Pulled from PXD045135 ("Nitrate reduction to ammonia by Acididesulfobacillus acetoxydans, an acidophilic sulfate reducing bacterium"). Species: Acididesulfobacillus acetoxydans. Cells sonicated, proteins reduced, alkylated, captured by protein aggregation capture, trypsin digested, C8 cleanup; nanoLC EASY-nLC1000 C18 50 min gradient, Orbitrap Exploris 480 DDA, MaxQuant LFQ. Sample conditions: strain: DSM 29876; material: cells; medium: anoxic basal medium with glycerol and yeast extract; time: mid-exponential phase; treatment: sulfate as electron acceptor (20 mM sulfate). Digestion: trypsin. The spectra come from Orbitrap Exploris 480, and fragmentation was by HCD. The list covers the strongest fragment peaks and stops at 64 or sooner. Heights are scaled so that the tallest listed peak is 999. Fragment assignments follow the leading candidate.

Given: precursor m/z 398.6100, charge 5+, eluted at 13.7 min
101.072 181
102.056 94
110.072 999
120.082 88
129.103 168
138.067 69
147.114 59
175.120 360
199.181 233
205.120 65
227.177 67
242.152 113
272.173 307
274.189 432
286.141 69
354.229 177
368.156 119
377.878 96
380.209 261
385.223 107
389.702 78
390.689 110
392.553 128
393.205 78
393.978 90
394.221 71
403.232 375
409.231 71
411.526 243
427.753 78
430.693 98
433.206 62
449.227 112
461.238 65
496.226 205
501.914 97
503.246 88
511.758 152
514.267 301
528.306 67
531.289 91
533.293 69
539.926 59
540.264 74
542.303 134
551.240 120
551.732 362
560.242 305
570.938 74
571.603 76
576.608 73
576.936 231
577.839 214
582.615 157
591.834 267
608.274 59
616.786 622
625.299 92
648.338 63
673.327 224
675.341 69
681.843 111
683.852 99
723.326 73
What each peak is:
175.12  y1 +R
274.19  y2 +V
403.23  y3 +E
531.29  y4 +Q
380.21  y6^2 +DI
648.34  y10^2
683.85  y11^2 +A
501.91  y12^3 +H
227.18  b2 +IL
673.33  b11^2
449.23  b11^3
385.22  y3-H2O
514.27  y4-NH3
675.34  y11-NH3^2
199.18  a2
101.07  imm. Q
102.06  imm. E
110.07  imm. H
Possible peptides:
- ILQMHANHREDIQEVR (almost certain)
Calculated monoisotopic mass: 1988.0010 Da
Precursor mass error: +6.3 ppm
Backbone bonds with an ion: 10 of 15
From protein: Elongation factor G (fusA, A0A8S0W1Y7)
Neutral mass: 1988.014 Da
Residues the ladder does not order: Q3-M4, N7-E10